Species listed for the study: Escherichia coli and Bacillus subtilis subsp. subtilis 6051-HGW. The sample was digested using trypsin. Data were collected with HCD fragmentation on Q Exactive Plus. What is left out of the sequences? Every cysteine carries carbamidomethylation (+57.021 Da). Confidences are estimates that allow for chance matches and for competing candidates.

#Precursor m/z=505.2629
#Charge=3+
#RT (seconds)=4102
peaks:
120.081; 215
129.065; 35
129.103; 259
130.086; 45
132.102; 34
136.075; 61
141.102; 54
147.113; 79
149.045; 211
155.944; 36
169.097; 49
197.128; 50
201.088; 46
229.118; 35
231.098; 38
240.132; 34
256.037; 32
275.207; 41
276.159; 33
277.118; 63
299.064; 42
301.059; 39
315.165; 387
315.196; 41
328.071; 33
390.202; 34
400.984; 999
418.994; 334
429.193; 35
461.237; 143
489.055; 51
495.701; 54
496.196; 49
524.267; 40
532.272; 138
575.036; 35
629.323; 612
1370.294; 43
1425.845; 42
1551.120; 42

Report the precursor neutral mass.
1512.767 Da, which is the difference m/z − 1.00728 multiplied by 3.

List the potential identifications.
EAVEITEIPAANEK (secure, 99%)

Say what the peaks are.
y1-H2O+ = 129.103 | y1-NH3+ = 130.086 | y1+ = 147.113 | b2+ = 201.088 | internal PAA = 240.132 | y2+ = 276.159 | y6++ = 315.165 | y3+ = 390.202 | b4+ = 429.193 | y4+ = 461.237 | b5-H2O+ = 524.267 | y5+ = 532.272 | y6+ = 629.323

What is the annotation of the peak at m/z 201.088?
m/z 201.088: b2+, the first 2 residues (EA), charge 1+.